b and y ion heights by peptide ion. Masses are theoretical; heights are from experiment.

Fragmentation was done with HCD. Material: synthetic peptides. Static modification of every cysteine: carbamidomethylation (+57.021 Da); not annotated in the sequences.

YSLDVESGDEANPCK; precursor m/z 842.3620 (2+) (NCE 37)
147.1128 | 3 <y1>; 251.1026 | 29 <b2>; 307.1435 | 22 <y2>; 364.1867 | 2 <b3>; 404.1962 | 100 <y3>; 479.2137 | 17 <b4>; 518.2391 | 16 <y4>; 578.2820 | 1 <b5>; 589.2762 | 8 <y5>; 707.3246 | 1 <b6>;
718.3188 | 8 <y6>; 833.3458 | 4 <y7>; 890.3672 | 10 <y8>; 977.3993 | 18 <y9>; 1106.4419 | 15 <y10>; 1205.5103 | 6 <y11>; 1320.5372 | 6 <y12>; 1433.6213 | 1 <y13>; 1520.6533 | 1 <y14>

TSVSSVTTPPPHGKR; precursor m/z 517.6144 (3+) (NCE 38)
175.1190 | 14 <y1>; 189.0870 | 20 <b2>; 249.1508 | 7 <y4++>; 288.1554 | 5 <b3>; 297.6772 | 9 <y5++>; 346.2036 | 30 <y6++>; 360.2354 | 5 <y3>; 375.1874 | 5 <b4>; 394.7299 | 42 <y7++>; 445.2538 | 3 <y8++>;
497.2943 | 5 <y4>; 594.3470 | 27 <y5>; 632.3439 | 4 <y12++>; 691.3998 | 36 <y6>; 788.4526 | 100 <y7>; 889.5002 | 15 <y8>; 990.5479 | 19 <y9>; 1089.6163 | 1 <y10>

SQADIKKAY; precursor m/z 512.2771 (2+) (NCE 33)
182.0812 | 26 <y1>; 216.0979 | 100 <b2>; 253.1183 | 12 <y2>; 287.1350 | 14 <b3>; 311.6998 | 5 <y5++>; 369.2133 | 6 <y6++>; 381.2133 | 36 <y3>; 386.2216 | 4 <b7++>; 402.1619 | 15 <b4>; 404.7318 | 16 <y7++>;
421.7402 | 7 <b8++>; 468.7611 | 7 <y8++>; 509.3082 | 26 <y4>; 515.2460 | 4 <b5>; 622.3923 | 20 <y5>; 737.4192 | 21 <y6>; 771.4359 | 7 <b7>; 808.4564 | 57 <y7>; 842.4730 | 7 <b8>

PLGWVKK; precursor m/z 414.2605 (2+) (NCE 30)
147.1128 | 100 <y1>; 211.1441 | 41 <b2>; 268.1656 | 21 <b3>; 275.2078 | 28 <y2>; 374.2762 | 8 <y3>; 454.2449 | 23 <b4>; 553.3133 | 8 <b5>; 617.3770 | 92 <y5>; 730.4610 | 57 <y6>

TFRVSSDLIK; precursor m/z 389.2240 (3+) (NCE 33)
147.1128 | 100 <y1>; 187.1441 | 1 <y3++>; 203.1159 | 16 <b3++>; 249.1234 | 4 <b2>; 252.6501 | 1 <b4++>; 260.1969 | 42 <y2>; 296.1661 | 1 <b5++>; 373.2809 | 20 <y3>; 397.1956 | 1 <b7++>; 405.2245 | 22 <b3>;
459.2744 | 20 <y8++>; 488.3079 | 13 <y4>; 504.2929 | 5 <b4>; 532.8086 | 54 <y9++>; 575.3399 | 14 <y5>; 591.3250 | 6 <b5>; 662.3719 | 10 <y6>; 678.3569 | 2 <b6>; 761.4404 | 5 <y7>; 793.3839 | 45 <b7>;
906.4680 | 4 <b8>

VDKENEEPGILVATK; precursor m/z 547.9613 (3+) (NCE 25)
147.1128 | 3 <y1>; 215.1026 | 6 <b2>; 248.1605 | 2 <y2>; 266.1787 | 1 <y5++>; 319.1976 | 5 <y3>; 322.7207 | 1 <y6++>; 358.1665 | 7 <b6++>; 399.7578 | 100 <y8++>; 418.2660 | 9 <y4>; 422.6878 | 29 <b7++>;
471.2142 | 3 <b8++>; 472.2402 | 2 <b4>; 499.7249 | 2 <b9++>; 531.3501 | 18 <y5>; 556.2669 | 2 <b10++>; 586.2831 | 2 <b5>; 612.8090 | 3 <b11++>; 644.4341 | 4 <y6>; 662.3432 | 2 <b12++>; 701.4556 | 15 <y7>;
715.3257 | 14 <b6>; 771.9041 | 9 <y14++>; 798.5084 | 61 <y8>; 844.3683 | 20 <b7>; 998.4425 | 4 <b9>; 1111.5266 | 2 <b10>

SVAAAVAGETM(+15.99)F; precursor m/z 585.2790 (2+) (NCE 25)
166.0863 | 100 <y1>; 187.1077 | 15 <b2>; 258.1448 | 12 <b3>; 313.1216 | 12 <y2>; 329.1819 | 17 <b4>; 400.2191 | 13 <b5>; 414.1693 | 13 <y3>; 499.2875 | 6 <b6>; 600.2334 | 8 <y5>; 671.2705 | 16 <y6>;
770.3389 | 7 <y7>; 841.3760 | 8 <y8>; 857.4363 | 3 <b10>; 1004.4717 | 6 <b11>

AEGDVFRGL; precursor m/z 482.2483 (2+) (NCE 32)
132.1019 | 1 <y1>; 189.1234 | 1 <y2>; 201.0870 | 26 <b2>; 258.1085 | 3 <b3>; 296.1843 | 1 <y5++>; 345.2245 | 6 <y3>; 373.1354 | 3 <b4>; 472.2038 | 1 <b5>; 492.2929 | 30 <y4>; 591.3613 | 33 <y5>;
706.3882 | 11 <y6>; 763.4097 | 100 <y7>; 775.3734 | 1 <b7>; 892.4523 | 7 <y8>

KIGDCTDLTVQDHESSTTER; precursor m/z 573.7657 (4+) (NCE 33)
175.1190 | 30 <y1>; 395.6736 | 10 <b7++>; 405.2092 | 7 <y3>; 473.7149 | 18 <y8++>; 506.2569 | 12 <y4>; 531.2283 | 13 <y9++>; 593.2889 | 11 <y5>; 595.2576 | 38 <y10++>; 644.7918 | 62 <y11++>; 680.3210 | 30 <y6>;
695.3157 | 100 <y12++>; 751.8577 | 21 <y13++>; 790.3400 | 45 <b7>; 809.3635 | 28 <y7>; 809.3712 | 28 <y14++>; 903.4241 | 11 <b8>; 1061.4495 | 14 <y9>; 1189.5079 | 8 <y10>

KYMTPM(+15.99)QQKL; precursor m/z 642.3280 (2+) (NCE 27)
260.1969 | 33 <y2>; 292.1656 | 30 <b2>; 423.2061 | 30 <b3>; 524.2537 | 76 <b4>; 576.7806 | 9 <b9++>; 578.2805 | 8 <y9++>; 663.3494 | 9 <y5>; 760.4022 | 100 <y6>; 768.3419 | 14 <b6>; 861.4499 | 55 <y7>;
896.4005 | 15 <b7>; 992.4904 | 90 <y8>; 1024.4591 | 54 <b8>; 1155.5537 | 100 <y9>

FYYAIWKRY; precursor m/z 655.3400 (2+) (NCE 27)
182.0812 | 1 <y1>; 311.1390 | 71 <b2>; 326.6819 | 1 <y4++>; 338.1823 | 14 <y2>; 383.2239 | 7 <y5++>; 418.7425 | 14 <y6++>; 466.2773 | 18 <y3>; 474.2024 | 33 <b3>; 500.2742 | 72 <y7++>; 545.2394 | 22 <b4>;
564.8031 | 10 <b8++>; 581.8058 | 38 <y8++>; 652.3566 | 74 <y4>; 658.3235 | 4 <b5>; 765.4406 | 53 <y5>; 836.4777 | 74 <y6>; 844.4028 | 2 <b6>; 972.4978 | 1 <b7>; 999.5411 | 100 <y7>; 1162.6044 | 10 <y8>

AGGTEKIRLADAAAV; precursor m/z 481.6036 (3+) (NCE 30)
118.0863 | 67 <y1>; 129.0659 | 4 <b2>; 186.0873 | 5 <b3>; 189.1234 | 30 <y2>; 287.1350 | 7 <b4>; 407.2325 | 2 <b8++>; 416.1776 | 4 <b5>; 499.2931 | 7 <b10++>; 544.2725 | 2 <b6>; 556.8066 | 45 <b11++>;
578.8379 | 10 <y11++>; 592.3251 | 82 <b12++>; 627.8437 | 100 <b13++>; 663.3622 | 36 <b14++>; 813.4577 | 3 <b8>; 997.5789 | 2 <b10>; 1112.6058 | 3 <b11>; 1183.6429 | 3 <b12>; 1254.6801 | 5 <b13>

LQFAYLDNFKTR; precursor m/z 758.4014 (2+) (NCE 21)
175.1190 | 6 <y1>; 242.1499 | 69 <b2>; 276.1666 | 13 <y2>; 389.2183 | 30 <b3>; 404.2616 | 6 <y3>; 460.2554 | 28 <b4>; 528.7773 | 1 <y8++>; 551.3300 | 5 <y4>; 564.2958 | 6 <y9++>; 623.3188 | 17 <b5>;
637.8300 | 100 <y10++>; 665.3729 | 29 <y5>; 701.8593 | 20 <y11++>; 736.4028 | 19 <b6>; 780.3999 | 38 <y6>; 851.4298 | 13 <b7>; 893.4839 | 45 <y7>; 1056.5472 | 46 <y8>; 1127.5844 | 34 <y9>; 1240.6361 | 5 <b10>;
1274.6528 | 63 <y10>; 1341.6837 | 2 <b11>

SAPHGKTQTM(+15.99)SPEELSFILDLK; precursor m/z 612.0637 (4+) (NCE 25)
147.1128 | 4 <y1>; 159.0764 | 2 <b2>; 260.1969 | 18 <y2>; 301.1996 | 4 <y5++>; 374.7338 | 11 <y6++>; 375.2238 | 14 <y3>; 393.1881 | 3 <b4>; 413.8644 | 1 <b12+++>; 418.2498 | 9 <y7++>; 456.8786 | 6 <b13+++>;
474.7919 | 4 <y8++>; 488.3079 | 33 <y4>; 499.8928 | 8 <b14+++>; 528.2505 | 2 <b10++>; 537.5875 | 3 <b15+++>; 539.3132 | 1 <y9++>; 566.5981 | 16 <b16+++>; 571.7666 | 12 <b11++>; 578.3045 | 1 <b6>; 601.3920 | 47 <y5>;
620.2930 | 2 <b12++>; 653.3157 | 1 <b18+++>; 684.8143 | 35 <b13++>; 695.8768 | 1 <y12++>; 748.4603 | 39 <y6>; 749.3356 | 100 <b14++>; 763.0594 | 1 <y20+++>; 805.8776 | 25 <b15++>; 835.4924 | 50 <y7>; 849.3936 | 15 <b16++>;
922.9278 | 7 <b17++>; 948.5764 | 6 <y8>; 979.4698 | 2 <b18++>; 1077.6190 | 2 <y9>